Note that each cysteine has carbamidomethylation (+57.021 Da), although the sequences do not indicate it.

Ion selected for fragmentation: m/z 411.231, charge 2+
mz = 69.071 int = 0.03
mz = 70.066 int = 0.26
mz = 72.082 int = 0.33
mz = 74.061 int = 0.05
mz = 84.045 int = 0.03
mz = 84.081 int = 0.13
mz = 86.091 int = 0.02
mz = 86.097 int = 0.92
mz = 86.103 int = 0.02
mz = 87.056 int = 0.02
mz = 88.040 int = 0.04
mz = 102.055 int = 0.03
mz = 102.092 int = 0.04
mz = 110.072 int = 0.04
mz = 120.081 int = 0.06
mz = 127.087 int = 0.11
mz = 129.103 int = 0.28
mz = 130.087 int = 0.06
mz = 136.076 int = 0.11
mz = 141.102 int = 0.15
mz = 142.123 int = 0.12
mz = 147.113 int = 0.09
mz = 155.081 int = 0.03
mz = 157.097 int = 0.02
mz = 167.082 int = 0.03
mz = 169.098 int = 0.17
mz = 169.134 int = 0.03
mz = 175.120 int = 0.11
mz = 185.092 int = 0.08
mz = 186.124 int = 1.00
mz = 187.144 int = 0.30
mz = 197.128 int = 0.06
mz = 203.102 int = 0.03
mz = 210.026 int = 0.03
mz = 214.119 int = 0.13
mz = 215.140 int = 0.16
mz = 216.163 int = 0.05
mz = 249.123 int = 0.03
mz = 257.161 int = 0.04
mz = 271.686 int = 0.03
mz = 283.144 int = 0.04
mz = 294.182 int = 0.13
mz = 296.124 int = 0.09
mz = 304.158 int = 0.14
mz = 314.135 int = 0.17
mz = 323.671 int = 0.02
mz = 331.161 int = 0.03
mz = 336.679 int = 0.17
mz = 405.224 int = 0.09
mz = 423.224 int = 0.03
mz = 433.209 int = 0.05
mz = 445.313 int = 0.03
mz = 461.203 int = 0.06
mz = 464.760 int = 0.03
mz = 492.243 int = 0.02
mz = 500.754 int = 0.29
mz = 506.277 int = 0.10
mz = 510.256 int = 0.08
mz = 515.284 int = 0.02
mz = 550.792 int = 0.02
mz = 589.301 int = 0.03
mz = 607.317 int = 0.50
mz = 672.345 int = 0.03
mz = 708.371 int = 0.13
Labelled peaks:
- y1, 175.120
- y3, 405.224
- y4, 506.277
- y5, 607.317
- y6, 708.371
- b2, 215.140
- y2-NH3, 257.161
- b2-H2O, 197.128
- a2, 187.144
- int. TTMV, 433.209
- immonium V, 72.082
- immonium T, 74.061
- immonium L/I, 86.097
Top hit: ITTTMVR
Estimated confidence: 0.98
Modifications: none; Molecular formula: C34H64N10O11S; Explained intensity: 38%; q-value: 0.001; Source protein: Large ribosomal subunit protein bL17c (Esi_0063_0061, D7G590); Position in protein: 99-105; Stretches of unproven order: M5-V6

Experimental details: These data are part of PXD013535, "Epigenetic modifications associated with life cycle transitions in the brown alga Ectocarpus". Sample: Ectocarpus siliculosus. The sample: strain: Ec32; material: histones from isolated nuclei; extract: acid-extracted histones, SDS-PAGE gel band, protease digest. Peptides were generated by digestion with trypsin. Run on Q Exactive HF-X, fragmented with HCD.